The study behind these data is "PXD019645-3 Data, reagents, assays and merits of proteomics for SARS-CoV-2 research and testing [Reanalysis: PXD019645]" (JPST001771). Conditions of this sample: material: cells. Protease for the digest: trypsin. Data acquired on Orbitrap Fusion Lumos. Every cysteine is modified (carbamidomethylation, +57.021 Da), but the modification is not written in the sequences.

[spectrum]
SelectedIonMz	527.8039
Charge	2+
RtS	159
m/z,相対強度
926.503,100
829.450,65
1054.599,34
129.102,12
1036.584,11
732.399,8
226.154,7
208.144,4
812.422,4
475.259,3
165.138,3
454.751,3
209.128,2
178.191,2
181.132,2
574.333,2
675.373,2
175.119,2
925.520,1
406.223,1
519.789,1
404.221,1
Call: KPPGTVAGTAR
Estimated probability: 99%
Formula: C45H79N15O14; Calculated monoisotopic mass: 1053.5931 Da; Bonds covered: 8 of 10; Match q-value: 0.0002; Measured neutral mass: 1053.593 Da
Labelled peaks: 175.119 y1; 208.144 b2-H2O; 209.128 b2-NH3; 226.154 b2; 404.221 y4; 406.223 y9-H2O(2+); 454.751 y10-H2O(2+); 475.259 y5; 574.333 y6; 675.373 y7; 732.399 y8; 812.422 y9-NH3; 829.450 y9; 926.503 y10; 1054.599 p